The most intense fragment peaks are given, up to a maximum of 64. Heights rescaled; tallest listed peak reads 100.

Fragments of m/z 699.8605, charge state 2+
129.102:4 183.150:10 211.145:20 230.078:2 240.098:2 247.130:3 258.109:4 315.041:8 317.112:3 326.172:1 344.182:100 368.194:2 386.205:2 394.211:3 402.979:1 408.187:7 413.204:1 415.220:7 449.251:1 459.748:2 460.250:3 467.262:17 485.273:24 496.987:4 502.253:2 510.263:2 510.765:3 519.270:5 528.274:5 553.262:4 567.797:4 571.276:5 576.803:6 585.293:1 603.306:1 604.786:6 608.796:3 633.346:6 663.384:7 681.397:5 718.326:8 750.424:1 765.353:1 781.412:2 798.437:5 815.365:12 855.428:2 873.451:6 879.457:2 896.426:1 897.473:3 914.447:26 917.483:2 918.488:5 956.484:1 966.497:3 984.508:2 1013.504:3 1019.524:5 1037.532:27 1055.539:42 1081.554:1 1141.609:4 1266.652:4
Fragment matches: 247.130: y2 +LD, 344.182: y3 +P, 415.220: y4 +A, 502.253: y5 +S, 718.326: y7 +SE, 914.447: y9 +PV, 1141.609: y11 +KV, 258.109: b2 +EQ, 386.205: b3 +K, 485.273: b4 +V, 681.397: b6 +PV, 897.473: b8 +SE, 984.508: b9 +S, 1055.539: b10 +A, 528.274: b10++, 576.803: b11++ +P, 633.346: b12++ +L, 326.172: y3-H2O, 240.098: b2-H2O, 368.194: b3-H2O, 467.262: b4-H2O, 663.384: b6-H2O, 750.424: b7-H2O, 879.457: b8-H2O, 966.497: b9-H2O, 1037.532: b10-H2O, 519.270: b10-H2O++, 567.797: b11-H2O++, 183.150: PL-CO internal, 211.145: PL internal, 413.204: PVSE internal, 571.276: PVSESA internal
Candidate: EQKVPVSESAPLD (0.99)
Formula: C60H99N15O23 | Monoisotopic mass: 1397.7038 Da | Precursor error: +1.9 ppm | Bonds covered: 9 of 12 | Protein: Protocadherin alpha-12 (PCDHA12, Q9UN75) | Residues: 137-149 | Protein's organism: Homo sapiens | Precursor neutral mass: 1397.706 Da

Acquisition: Derived from Homo sapiens. Fragmentation by HCD.